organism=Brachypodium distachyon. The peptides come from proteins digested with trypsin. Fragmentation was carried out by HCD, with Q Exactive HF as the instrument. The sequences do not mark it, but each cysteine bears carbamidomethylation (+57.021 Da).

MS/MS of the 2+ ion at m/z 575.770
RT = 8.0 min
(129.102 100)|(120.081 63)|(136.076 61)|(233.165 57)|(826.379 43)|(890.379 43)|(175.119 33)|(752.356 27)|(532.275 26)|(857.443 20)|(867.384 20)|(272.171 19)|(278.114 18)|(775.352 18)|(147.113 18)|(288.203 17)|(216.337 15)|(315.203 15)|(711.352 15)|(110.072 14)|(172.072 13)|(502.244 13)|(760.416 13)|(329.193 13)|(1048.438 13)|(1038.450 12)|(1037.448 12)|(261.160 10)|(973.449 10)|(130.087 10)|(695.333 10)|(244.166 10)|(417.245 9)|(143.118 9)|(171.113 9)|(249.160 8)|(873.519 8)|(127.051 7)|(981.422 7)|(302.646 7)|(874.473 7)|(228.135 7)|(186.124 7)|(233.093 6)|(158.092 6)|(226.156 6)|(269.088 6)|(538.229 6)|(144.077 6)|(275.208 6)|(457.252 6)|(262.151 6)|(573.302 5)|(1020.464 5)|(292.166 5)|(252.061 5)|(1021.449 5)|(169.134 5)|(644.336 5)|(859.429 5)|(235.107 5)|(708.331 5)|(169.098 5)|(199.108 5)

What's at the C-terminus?
R, that is, arginine.

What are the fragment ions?
175.119: y1, 272.171: y2, 329.193: y3, 457.252: y4, 302.646: y5^2+, 775.352: y7, 890.379: y8, 1037.448: y9, 261.160: b2, 158.092: y1-17, 711.352: y7-64, 826.379: y8-64, 973.449: y9-64, 233.165: a2, 120.081: imm. F

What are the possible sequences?
IFDGNM(ox)QGPR
Assignment confidence: 99%
Close rivals: none
Likely also present: NGNDGYDEIR, charge 2, m/z 576.75; its peaks: 172.072: b2, 288.203: y2, 417.245: y3, 532.275: y4, 695.333: y5, 752.356: y6, 867.384: y7, 981.422: y8, 1038.450: y9